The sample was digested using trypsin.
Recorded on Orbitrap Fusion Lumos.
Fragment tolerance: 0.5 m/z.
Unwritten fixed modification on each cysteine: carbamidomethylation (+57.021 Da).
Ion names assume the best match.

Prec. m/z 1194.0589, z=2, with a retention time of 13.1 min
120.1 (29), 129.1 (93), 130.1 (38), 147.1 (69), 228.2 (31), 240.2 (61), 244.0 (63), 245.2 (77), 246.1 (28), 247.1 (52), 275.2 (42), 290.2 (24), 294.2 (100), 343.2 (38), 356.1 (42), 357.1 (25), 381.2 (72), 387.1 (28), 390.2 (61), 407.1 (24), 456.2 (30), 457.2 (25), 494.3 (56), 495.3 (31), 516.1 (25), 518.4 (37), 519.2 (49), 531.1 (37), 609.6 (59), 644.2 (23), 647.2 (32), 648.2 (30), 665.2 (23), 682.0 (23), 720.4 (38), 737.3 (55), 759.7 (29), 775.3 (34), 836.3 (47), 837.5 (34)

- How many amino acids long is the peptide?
  19 residues.

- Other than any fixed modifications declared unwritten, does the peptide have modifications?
  No, none.

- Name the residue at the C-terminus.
  It is lysine (K).

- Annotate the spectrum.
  {"y1 +K": 147.1, "y2 +F": 294.2, "y3 +S": 381.2, "y4 +L": 494.3, "y6 +QD": 737.3, "y7 +V": 836.3, "b3 +QYD": 407.1, "b5 +EE": 665.2, "y1-H2O": 129.1, "b4-NH3": 519.2, "b5-H2O": 647.2, "b6-H2O": 775.3, "F immonium": 120.1}

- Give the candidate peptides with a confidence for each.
  QYDEEKCELLDQVQDLSFK (very strong)

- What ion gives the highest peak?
  The peak at m/z 294.2 comes from y2, that is, the last 2 residues (FK), charge 1+.

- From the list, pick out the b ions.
  b3 and b5.

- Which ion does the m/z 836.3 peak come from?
  m/z 836.3 corresponds to y7, i.e. the last 7 residues (VQDLSFK), charge 1+.

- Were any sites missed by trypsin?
  Missed after K6; count 1.